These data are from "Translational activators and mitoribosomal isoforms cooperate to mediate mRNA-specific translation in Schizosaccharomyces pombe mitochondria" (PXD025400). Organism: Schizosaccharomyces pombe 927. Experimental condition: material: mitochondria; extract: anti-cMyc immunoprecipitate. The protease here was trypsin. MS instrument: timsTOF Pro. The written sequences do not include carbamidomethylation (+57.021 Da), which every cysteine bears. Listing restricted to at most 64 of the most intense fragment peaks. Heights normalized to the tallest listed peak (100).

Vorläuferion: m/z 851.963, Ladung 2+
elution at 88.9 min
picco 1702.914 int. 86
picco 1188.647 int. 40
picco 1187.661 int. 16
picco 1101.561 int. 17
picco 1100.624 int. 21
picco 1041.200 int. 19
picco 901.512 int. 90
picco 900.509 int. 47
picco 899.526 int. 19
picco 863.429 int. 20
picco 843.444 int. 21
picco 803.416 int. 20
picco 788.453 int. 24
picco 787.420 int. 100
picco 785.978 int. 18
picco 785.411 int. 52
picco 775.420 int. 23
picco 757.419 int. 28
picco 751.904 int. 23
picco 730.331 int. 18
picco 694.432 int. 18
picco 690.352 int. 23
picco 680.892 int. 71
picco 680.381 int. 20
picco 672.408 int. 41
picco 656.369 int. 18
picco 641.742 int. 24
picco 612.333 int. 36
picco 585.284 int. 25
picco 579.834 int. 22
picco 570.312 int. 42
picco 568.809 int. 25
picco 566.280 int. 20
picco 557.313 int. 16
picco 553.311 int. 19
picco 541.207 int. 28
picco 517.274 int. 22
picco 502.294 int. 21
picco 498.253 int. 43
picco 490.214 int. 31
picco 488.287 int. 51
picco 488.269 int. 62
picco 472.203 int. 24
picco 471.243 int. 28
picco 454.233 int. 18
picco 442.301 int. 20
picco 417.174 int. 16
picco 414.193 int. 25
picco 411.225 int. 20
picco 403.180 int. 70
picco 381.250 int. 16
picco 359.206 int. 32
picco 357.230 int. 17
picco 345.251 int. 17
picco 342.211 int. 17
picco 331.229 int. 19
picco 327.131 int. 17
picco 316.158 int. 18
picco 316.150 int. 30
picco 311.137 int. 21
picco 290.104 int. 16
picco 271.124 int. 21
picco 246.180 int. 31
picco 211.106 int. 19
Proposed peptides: {"LSSDLSSLLTDEPVVK": 0.99}
PTMs: none
Elemental formula: C74H127N17O28
Monoisotopic mass: 1701.9036 Da
Source protein: Putative endoplasmic reticulum metallopeptidase 1 (erm1, O94702)
Order not shown by the fragments: L1-S2, S3-D4, S7-L8, T10-E12, V15-K16
Fragment assignments:
- y2, 246.180
- internal SDL, 316.150
- y3, 345.251
- b4, 403.180
- y4, 442.301
- b5-H2O, 498.253
- b6-H2O, 585.284
- y14^2, 751.904
- a8, 775.420
- b8-H2O, 785.411
- y7, 787.420
- b8, 803.416
- p-NH3^2, 843.444
- y8, 900.509
- y10, 1100.624
- y11, 1187.661
- p, 1702.914